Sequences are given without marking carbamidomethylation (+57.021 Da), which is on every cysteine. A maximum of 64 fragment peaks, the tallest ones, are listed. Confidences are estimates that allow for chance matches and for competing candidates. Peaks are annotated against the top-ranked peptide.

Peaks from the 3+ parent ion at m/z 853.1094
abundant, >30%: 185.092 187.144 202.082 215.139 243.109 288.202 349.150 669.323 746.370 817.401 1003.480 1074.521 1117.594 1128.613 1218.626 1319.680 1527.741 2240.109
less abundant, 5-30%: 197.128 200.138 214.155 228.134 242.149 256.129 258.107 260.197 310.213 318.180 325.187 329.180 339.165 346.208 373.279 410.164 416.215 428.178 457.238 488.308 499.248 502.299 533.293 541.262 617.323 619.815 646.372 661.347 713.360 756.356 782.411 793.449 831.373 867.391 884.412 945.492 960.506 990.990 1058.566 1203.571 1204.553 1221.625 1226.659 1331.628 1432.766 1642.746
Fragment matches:
260.197  y2
533.293  y5
646.372  y6
793.449  y7
1117.594  y11
1218.626  y12
1319.680  y13
1432.766  y14
215.139  b2
329.180  b3
457.238  b4
669.323  b6
756.356  b7
884.412  b8
197.128  b2-18
867.391  b8-17
1221.625  b11-17
187.144  a2
318.180  internal-GLF
428.178  internal-QPDS
541.262  internal-PDSQL
Candidate: TLNQPDSQLQLTTGN[-17.0265]GLFLSEGLK, probability 70%
Observed mass: 2556.306 Da

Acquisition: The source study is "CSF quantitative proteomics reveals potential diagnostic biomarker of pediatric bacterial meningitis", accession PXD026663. The specimen is from Homo sapiens. Recorded for this sample: material: cerebrospinal fluid. Proteolytic enzyme: trypsin. Acquired on Q Exactive. Fragments with a clear isotope pattern were recalculated as singly charged ions.